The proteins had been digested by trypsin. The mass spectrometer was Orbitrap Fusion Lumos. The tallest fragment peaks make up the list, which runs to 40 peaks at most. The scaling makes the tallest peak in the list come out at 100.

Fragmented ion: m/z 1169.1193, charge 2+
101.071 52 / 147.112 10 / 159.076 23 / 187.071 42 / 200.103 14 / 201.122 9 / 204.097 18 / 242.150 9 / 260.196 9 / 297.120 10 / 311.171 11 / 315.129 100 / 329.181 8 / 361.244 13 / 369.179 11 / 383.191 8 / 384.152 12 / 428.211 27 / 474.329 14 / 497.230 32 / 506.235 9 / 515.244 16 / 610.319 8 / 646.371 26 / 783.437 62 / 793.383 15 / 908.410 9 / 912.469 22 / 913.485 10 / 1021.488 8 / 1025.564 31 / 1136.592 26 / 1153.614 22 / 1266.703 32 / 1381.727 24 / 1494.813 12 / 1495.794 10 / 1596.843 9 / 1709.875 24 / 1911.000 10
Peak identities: 147.11: y1+, 260.20: y2+, 361.24: y3+, 474.33: y4+, 646.37: y6+, 783.44: y7+, 912.47: y8+, 1025.56: y9+, 1153.61: y10+, 1266.70: y11+, 1381.73: y12+, 1494.81: y13+, 187.07: b2+, 315.13: b3+, 428.21: b4+, 515.24: b5+, 1136.59: y10-NH3+, 297.12: b3-H2O+, 497.23: b5-H2O+, 610.32: b6-H2O+, 159.08: a2+, 200.10: int. AQ, 201.12: int. LS, 242.15: int. QL, 311.17: int. QLS-H2O, 329.18: int. QLS, 101.07: imm. Q
Proposed peptide: DAQLSLNTLDLQLEHGDITLK - near certain, 99%
Modifications: none
Theoretical neutral mass: 2336.2224 Da
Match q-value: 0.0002
Neutral mass: 2336.224 Da